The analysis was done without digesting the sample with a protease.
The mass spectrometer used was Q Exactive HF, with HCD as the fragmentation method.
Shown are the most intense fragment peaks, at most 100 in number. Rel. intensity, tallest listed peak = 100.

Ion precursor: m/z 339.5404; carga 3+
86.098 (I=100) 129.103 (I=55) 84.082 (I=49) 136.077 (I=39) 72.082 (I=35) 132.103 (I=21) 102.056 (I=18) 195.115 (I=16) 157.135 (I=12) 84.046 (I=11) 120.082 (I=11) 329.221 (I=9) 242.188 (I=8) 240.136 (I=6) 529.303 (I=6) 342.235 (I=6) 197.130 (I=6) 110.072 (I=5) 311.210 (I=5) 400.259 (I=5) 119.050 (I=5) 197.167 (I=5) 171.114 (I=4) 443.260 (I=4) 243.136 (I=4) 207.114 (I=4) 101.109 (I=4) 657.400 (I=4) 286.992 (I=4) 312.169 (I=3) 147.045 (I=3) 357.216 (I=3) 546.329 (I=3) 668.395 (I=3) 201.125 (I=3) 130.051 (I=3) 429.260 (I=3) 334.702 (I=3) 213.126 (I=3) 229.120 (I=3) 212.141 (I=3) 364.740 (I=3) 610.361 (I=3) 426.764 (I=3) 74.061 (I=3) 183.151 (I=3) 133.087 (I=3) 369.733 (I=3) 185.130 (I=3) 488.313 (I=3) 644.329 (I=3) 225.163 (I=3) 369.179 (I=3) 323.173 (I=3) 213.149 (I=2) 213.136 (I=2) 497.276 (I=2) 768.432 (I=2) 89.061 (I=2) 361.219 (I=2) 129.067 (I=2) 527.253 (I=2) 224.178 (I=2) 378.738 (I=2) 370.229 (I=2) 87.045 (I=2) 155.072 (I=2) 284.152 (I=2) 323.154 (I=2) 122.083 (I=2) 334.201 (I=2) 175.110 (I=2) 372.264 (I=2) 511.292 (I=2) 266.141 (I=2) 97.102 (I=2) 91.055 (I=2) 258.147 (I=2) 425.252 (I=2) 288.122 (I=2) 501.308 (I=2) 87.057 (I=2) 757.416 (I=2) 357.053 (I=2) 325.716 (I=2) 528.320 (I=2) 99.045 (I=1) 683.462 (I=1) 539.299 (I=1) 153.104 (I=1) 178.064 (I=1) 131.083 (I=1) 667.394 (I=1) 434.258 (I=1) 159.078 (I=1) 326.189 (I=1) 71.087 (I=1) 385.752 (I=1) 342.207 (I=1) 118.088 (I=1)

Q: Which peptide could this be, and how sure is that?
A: KLSAEKVEI
Reliability: firm

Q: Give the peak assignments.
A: 132.10 is y1, 488.31 is y4, 242.19 is b2, 329.22 is b3, 400.26 is b4, 529.30 is b5, 657.40 is b6, 378.74 is b7^2, 443.26 is b8^2, 243.14 is y2-18, 342.21 is y3-18, 757.42 is y7-18, 224.18 is b2-18, 225.16 is b2-17, 311.21 is b3-18, 511.29 is b5-18, 369.73 is b7-18^2, 370.23 is b7-17^2, 434.26 is b8-18^2, 101.11 is a1, 372.26 is a4, 501.31 is a5, 288.12 is internal SAE, 357.22 is internal EKV, 72.08 is immonium V, 84.05 is immonium E-18, 84.08 is immonium K-17, 86.10 is immonium L/I, 102.06 is immonium E

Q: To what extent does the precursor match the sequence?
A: m/z calculated: 339.5377. Resulting error: +7.9 ppm.

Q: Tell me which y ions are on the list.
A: y1 and y4.